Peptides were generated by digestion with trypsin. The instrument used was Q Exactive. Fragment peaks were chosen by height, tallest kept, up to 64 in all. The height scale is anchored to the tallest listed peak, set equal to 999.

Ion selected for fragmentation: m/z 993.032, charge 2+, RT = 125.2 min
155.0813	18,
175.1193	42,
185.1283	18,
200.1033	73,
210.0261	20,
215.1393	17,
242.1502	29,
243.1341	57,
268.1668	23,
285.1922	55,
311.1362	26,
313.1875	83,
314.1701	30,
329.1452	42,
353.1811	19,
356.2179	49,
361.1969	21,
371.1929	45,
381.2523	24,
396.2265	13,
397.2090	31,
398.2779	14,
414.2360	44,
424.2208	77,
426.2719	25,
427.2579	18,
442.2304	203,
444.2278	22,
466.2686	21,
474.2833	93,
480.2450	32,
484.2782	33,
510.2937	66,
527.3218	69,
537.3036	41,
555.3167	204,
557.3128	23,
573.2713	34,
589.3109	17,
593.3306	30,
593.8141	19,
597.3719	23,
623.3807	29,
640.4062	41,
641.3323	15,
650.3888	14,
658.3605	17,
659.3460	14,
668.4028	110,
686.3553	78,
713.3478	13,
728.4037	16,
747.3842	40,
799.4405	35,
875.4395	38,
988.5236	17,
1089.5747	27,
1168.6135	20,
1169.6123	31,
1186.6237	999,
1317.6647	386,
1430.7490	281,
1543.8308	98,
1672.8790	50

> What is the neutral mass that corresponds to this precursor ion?
Using (m/z − 1.00728) × 2, the mass is 1984.049 Da.

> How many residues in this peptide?
18 residues.

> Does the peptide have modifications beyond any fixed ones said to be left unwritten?
No, none.

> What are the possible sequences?
AGALEILMPTIQSADLWR - 99%

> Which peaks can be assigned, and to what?
175.12 is y1, 185.13 is internal AL, 200.10 is b3, 215.14 is internal TI, 242.15 is internal IQ, 243.13 is internal LE, 285.19 is a4, 313.19 is b4, 314.17 is internal ALE, 356.22 is internal LEI, 361.20 is y2, 371.19 is internal GALE, 414.24 is a5, 424.22 is b5-H2O, 427.26 is internal ALEI, 442.23 is b5, 474.28 is y3, 527.32 is a6, 537.30 is b6-H2O, 555.32 is b6, 589.31 is y4, 593.81 is y10²⁺, 640.41 is a7, 650.39 is b7-H2O, 668.40 is b7, 747.38 is y6, 799.44 is b8, 875.44 is y7, 988.52 is y8, 1089.57 is y9, 1168.61 is y10-H2O, 1186.62 is y10, 1317.66 is y11, 1430.75 is y12, 1543.83 is y13, 1672.88 is y14